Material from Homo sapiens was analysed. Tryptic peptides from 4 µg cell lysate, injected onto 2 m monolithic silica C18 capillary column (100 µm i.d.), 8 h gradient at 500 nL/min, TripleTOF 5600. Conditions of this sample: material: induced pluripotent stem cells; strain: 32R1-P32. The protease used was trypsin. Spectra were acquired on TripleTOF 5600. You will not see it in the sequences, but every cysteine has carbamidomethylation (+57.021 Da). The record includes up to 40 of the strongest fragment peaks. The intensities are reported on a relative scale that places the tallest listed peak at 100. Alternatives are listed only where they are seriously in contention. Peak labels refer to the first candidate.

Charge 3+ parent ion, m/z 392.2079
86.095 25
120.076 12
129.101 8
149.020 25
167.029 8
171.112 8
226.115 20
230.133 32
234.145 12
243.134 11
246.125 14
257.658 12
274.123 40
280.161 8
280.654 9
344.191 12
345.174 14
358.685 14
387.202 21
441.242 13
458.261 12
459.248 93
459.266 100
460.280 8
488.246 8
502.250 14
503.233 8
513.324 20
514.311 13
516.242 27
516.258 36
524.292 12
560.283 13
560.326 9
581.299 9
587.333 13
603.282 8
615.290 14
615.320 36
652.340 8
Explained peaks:
86.095	imm. L/I
129.101	y1-H2O
230.133	y4^2+
234.145	y2
243.134	int. IE
246.125	a2
274.123	b2
280.654	y5^2+
344.191	y3-H2O
345.174	y3-NH3
387.202	b3
441.242	y4-H2O
459.248	y4
516.242	b4
615.320	b5
Candidate: LCIEVTPQSK, 99%
Mods: only the fixed ones; Calculated monoisotopic mass: 1173.6064 Da; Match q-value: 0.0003; Organism: Homo sapiens